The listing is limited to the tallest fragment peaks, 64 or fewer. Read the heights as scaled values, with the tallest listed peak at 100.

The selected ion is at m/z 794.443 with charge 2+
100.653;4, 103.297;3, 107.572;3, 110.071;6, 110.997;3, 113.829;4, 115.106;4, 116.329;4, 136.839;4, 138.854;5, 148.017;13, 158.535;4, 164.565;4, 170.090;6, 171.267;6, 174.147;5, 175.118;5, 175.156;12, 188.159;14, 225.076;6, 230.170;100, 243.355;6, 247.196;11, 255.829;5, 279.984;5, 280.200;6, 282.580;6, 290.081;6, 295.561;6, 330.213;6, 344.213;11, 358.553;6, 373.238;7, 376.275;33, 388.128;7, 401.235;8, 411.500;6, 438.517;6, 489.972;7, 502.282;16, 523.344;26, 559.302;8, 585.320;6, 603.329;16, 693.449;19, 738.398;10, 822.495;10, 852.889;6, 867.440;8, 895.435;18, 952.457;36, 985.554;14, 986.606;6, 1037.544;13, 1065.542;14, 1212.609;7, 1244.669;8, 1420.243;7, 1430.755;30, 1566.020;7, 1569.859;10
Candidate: (tmt)-NGTTYEGIFK(tmt), confident, 99%
Molecular formula: C67[13C]8H116N14[15N]2O21
Bond coverage: 9 of 9
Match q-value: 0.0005
Protein: Ataxin-2-like protein (Atxn2l, Q7TQH0)
Protein's organism: Mus musculus
Ions assigned:
| m/z | ion |
|---|---|
| 230.170 | cleaved tag |
| 344.213 | b1 |
| 373.238 | a2 |
| 376.275 | y1 |
| 401.235 | b2 |
| 502.282 | b3 |
| 523.344 | y2 |
| 585.320 | b4-H2O |
| 603.329 | b4 |
| 693.449 | y4 |
| 822.495 | y5 |
| 867.440 | a6 |
| 895.435 | b6 |
| 952.457 | b7 |
| 985.554 | y6 |
| 1037.544 | a8 |
| 1065.542 | b8 |
| 1212.609 | b9 |
| 1244.669 | y9 |

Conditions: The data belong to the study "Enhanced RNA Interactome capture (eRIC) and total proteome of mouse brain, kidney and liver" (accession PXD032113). The analysed material came from Mus musculus. The enzyme used for digestion was trypsin. Instrument of acquisition: Orbitrap Fusion Lumos.